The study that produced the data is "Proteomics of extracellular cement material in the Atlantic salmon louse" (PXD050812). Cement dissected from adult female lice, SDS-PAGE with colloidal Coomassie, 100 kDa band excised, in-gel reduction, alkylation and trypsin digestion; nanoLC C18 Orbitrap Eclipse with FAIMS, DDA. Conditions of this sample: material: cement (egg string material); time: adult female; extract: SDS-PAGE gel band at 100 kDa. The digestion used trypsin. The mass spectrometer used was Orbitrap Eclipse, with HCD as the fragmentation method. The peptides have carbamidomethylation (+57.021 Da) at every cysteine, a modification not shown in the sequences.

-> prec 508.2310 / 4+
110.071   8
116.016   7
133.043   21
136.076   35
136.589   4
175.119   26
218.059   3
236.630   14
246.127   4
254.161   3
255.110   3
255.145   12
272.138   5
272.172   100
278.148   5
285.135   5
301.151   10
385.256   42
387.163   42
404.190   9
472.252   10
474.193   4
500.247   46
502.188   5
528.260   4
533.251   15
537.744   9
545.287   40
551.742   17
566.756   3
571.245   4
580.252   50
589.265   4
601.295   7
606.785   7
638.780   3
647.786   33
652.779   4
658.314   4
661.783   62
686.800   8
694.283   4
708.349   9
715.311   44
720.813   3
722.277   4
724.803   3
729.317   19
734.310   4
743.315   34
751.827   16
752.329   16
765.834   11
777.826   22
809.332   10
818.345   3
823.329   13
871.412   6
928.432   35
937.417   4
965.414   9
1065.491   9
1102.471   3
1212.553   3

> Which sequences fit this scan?
DRDITGCFHGYYCLPR
How sure: 0.99

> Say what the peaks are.
Imm-H = 110.071 | Imm-C(cam) = 133.043 | Imm-Y = 136.076 | y2++ = 136.589 | y1 = 175.119 | internal GC = 218.059 | y2-H2O = 254.161 | b2-NH3 = 255.110 | y2-NH3 = 255.145 | b2 = 272.138 | y2 = 272.172 | internal FH = 285.135 | b5++ = 301.151 | y3 = 385.256 | b3 = 387.163 | a4 = 472.252 | b4 = 500.247 | internal GCFH = 502.188 | y4-NH3 = 528.260 | y8++ = 533.251 | y4 = 545.287 | b9++ = 551.742 | b10-H2O++ = 571.245 | b10++ = 580.252 | b5 = 601.295 | y9++ = 606.785 | b11-H2O++ = 652.779 | b6 = 658.314 | b11++ = 661.783 | y10++ = 686.800 | y5 = 708.349 | y11++ = 715.311 | b12-H2O++ = 734.310 | b12++ = 743.315 | y12++ = 765.834 | b7 = 818.345 | b13++ = 823.329 | y6 = 871.412 | y7 = 928.432 | a8 = 937.417 | b8 = 965.414 | y8 = 1065.491 | b9 = 1102.471 | y9 = 1212.553

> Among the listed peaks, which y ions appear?
y1, y2, y3, y4, y5, y6, y7, y8, y9, y10, y11 and y12.

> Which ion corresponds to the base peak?
m/z 272.172, ion y2, the last 2 residues (PR), charge 1+.

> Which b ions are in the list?
b2, b3, b4, b5, b6, b7, b8, b9, b10, b11, b12 and b13.

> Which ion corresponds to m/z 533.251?
Assignment for m/z 533.251: y8++, i.e. the last 8 residues (HGYYCLPR), charge 2+.